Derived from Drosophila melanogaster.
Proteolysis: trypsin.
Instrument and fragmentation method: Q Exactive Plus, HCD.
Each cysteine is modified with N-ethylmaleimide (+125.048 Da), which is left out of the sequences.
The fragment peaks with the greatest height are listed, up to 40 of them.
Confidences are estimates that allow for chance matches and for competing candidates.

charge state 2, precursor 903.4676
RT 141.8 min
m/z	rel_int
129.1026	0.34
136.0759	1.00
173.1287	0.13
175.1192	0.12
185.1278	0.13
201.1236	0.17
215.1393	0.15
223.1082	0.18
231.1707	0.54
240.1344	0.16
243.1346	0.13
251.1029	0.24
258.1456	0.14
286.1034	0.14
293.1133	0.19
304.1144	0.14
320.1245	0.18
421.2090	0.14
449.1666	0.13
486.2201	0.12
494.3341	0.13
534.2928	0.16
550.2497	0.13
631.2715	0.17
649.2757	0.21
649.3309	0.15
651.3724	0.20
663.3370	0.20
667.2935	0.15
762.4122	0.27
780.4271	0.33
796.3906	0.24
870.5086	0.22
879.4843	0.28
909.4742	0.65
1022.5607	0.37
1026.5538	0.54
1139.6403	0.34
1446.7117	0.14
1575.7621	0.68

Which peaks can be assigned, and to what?
231.1707 → y2
651.3724 → y5
879.4843 → y7
1026.5538 → y8
1139.6403 → y9
251.1029 → b2
667.2935 → b6
1446.7117 → b12
1575.7621 → b13
762.4122 → y6-H2O
320.1245 → b3-H2O
449.1666 → b4-H2O
223.1082 → a2
173.1287 → internal SI-CO
201.1236 → internal SI
215.1393 → internal EI-CO
240.1344 → internal EK-H2O
243.1346 → internal EI
258.1456 → internal EK
286.1034 → internal SSE-H2O
293.1133 → internal YE
304.1144 → internal SSE
421.2090 → internal EKY
534.2928 → internal KYEI
550.2497 → internal EKYE
136.0759 → imm. Y

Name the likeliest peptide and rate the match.
YSSESILFVEKYEIV
How sure: 99%
Alternatives: none

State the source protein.
Coatomer subunit delta (deltaCOP, Q9W555), residues 518 to 532; it is shared, with other genes numbering 1.